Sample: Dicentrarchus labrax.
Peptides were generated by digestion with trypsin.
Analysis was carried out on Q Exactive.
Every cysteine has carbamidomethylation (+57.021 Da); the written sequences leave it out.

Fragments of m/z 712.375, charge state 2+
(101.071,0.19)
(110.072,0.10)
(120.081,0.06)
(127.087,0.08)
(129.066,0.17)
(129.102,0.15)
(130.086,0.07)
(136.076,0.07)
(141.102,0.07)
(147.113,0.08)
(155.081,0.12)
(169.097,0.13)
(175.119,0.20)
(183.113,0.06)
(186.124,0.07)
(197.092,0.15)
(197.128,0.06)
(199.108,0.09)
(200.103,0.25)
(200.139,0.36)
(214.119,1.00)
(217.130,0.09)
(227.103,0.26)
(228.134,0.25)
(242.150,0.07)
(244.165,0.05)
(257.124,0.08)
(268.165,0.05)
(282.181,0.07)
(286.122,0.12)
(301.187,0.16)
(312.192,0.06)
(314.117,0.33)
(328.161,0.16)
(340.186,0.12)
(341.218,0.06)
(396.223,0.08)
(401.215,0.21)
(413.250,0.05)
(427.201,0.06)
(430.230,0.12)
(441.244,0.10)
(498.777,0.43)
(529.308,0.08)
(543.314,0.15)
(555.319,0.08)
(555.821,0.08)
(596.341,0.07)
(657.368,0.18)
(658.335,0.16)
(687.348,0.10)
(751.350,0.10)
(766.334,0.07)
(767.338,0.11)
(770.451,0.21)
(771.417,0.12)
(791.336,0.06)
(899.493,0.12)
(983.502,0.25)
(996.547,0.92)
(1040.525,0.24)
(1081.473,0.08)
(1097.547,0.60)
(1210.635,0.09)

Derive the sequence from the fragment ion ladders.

The precursor, m/z 712.375 with charge state 2+, has neutral mass 1422.735 Da.

y series, C-terminal residue first, counted from water plus a proton (19.018):
y1 147.113: +128.095 = K
y2 244.165: +97.052 = P
y3 301.187: +57.022 = G
y4 430.230: +129.043 = E
y5 543.314: +113.084 = L/I
y6 658.335: +115.021 = D
y(n) 983.502: +325.167 = unidentified residues
y(n) 1040.525: +57.023 = G
y(n) 1097.547: +57.022 = G
y(n) 1210.635: +113.088 = L/I
Between the last y ion and the whole peptide (MH+): 213.11 = a gap that may be G + R, or N + V (this step gives no order)

The b series is read from the N-terminus and starts from a proton (1.007):
b2 214.119: +213.112 = a gap that may be G + R, or N + V (this step gives no order)
b(n) 441.244: +227.125 = a gap that may be A + R, or L/I + N, or Q + V (this step gives no order)

Together the steps give (213.112 Da)LGG(325.167 Da)DLEGPK, with each open stretch written as its mass. L stands for leucine or isoleucine, which have the same mass.

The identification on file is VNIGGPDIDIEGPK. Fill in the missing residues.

VN accounts for the 213.112 gap (calc. 213.111).
PDI accounts for the 325.167 gap (calc. 325.164).
Peptide mass: 1422.735 Da (calculated).

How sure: secure
Fragment assignments: y(1)-H2O (129.102); y(1)-NH3 (130.086); y(1) (147.113); a(2) (186.124); b(2)-NH3 (197.092); b(2) (214.119); IGG internal (228.134); y(2) (244.165); y(3) (301.187); a(5) (413.250); y(4) (430.230); b(5) (441.244); y(5) (543.314); y(6) (658.335); y(9) (983.502); y(10) (1040.525); y(11) (1097.547); y(12) (1210.635)